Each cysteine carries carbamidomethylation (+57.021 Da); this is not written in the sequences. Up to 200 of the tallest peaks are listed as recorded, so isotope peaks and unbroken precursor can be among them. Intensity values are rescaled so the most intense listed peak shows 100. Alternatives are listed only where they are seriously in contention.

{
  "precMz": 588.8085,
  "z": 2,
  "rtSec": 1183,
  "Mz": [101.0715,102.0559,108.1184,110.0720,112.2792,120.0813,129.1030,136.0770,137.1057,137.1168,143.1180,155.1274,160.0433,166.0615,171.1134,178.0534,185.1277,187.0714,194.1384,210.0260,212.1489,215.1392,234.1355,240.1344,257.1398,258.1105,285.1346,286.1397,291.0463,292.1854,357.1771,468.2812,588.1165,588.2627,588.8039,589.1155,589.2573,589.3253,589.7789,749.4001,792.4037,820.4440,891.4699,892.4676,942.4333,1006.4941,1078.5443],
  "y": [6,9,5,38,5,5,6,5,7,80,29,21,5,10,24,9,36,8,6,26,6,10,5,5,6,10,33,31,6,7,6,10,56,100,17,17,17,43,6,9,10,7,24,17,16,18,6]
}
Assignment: VADAATEVQHK[Label:13C(6)15N(2)] (0.99)
Mods: a heavy SILAC label on K11
Chemical formula: C43[13C]6H81N13[15N]2O18
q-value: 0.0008
Neutral mass: 1175.602 Da
Residues the ladder does not order: V1-A2, T6-Q9
Fragment ions:
137.1168 → y1-H2O
110.0720 → imm H
143.1180 → a2
171.1134 → b2
891.4699 → y8
155.1274 → y1
1006.4941 → y9
588.8039 → precursor(2+)
892.4676 → y8 isotope
258.1105 → ADA internal
102.0559 → imm E
749.4001 → y6
820.4440 → y7
292.1854 → y2
357.1771 → b4
101.0715 → imm Q

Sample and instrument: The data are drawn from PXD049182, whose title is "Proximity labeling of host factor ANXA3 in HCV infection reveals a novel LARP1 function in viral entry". Recorded for this sample: organism: Homo sapiens; hepatitis C virus; strain: Huh7.5; material: cell lysate streptavidin pull-down; extract: biotinylated proteins, streptavidin enrichment, in-gel trypsin digest. Cleaved with trypsin. MS/MS on Q Exactive, fragmentation by HCD.